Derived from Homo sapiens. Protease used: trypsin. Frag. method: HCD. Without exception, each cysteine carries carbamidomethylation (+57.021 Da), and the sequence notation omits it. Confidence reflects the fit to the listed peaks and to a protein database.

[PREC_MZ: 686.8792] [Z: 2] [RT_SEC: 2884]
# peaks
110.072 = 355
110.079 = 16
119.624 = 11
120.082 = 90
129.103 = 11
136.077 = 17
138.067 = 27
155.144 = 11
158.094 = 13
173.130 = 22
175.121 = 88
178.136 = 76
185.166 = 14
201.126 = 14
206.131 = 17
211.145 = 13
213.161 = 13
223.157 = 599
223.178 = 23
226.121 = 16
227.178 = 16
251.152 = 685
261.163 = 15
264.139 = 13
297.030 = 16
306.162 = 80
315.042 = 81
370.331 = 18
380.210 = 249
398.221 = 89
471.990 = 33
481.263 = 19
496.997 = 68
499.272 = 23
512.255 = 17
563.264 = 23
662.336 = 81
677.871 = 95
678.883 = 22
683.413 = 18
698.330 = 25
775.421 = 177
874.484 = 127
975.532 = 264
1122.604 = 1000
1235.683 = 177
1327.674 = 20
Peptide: HLFTVLVQEMR
Match probability: 0.99
Calculated monoisotopic mass: 1371.7333 Da | Precursor mass error: +7.7 ppm | Intensity explained: 88% | Species: Homo sapiens | Neutral mass: 1371.744 Da | Residues the ladder does not order: Q8-E9
Peak assignments: 175.121 [y1], 306.162 [y2], 563.264 [y4], 662.336 [y5], 775.421 [y6], 874.484 [y7], 975.532 [y8], 1122.604 [y9], 1235.683 [y10], 251.152 [b2], 398.221 [b3], 499.272 [b4], 158.094 [y1-NH3], 380.210 [b3-H2O], 481.263 [b4-H2O], 223.157 [a2], 677.871 [parent-H2O^2], 173.130 [int TV-CO], 185.166 [int VL-CO], 201.126 [int TV], 213.161 [int VL], 261.163 [int LF], 110.072 [immonium H], 120.082 [immonium F]